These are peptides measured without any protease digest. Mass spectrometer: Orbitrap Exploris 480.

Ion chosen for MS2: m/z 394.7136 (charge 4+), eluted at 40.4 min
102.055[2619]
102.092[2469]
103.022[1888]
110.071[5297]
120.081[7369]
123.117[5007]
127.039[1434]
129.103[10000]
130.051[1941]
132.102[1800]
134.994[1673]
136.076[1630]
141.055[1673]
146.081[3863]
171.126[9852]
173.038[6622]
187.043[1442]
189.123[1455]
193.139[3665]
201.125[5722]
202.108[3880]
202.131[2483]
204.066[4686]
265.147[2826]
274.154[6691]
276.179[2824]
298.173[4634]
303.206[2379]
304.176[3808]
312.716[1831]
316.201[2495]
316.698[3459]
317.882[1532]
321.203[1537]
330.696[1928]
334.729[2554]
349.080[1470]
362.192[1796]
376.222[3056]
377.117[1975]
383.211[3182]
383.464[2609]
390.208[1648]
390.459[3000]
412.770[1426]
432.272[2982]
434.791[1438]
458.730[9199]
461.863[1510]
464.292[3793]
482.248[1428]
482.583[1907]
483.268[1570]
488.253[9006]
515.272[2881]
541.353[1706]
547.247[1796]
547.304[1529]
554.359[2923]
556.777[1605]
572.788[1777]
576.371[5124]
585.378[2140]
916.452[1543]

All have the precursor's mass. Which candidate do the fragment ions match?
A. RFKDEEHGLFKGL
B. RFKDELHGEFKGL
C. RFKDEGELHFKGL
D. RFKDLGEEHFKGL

Answer D: RFKDLGEEHFKGL.

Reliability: near certain, 99%
Labelled peaks:
E immonium	102.055
H immonium	110.071
F immonium	120.081
y1+	132.102
y2+	189.123
b4-H2O++	265.147
b4++	274.154
a2+	276.179
b2+	304.176
b5++	330.696
precursor-H2O++++	390.208
precursor-NH3++++	390.459
b3+	432.272
y8++	458.730
y4+	464.292
b12+++	482.248
b12+++ isotope	482.583
b8++	488.253
y9++	515.272
b4+	547.304
b9++	556.777
y10++	572.788
y8+	916.452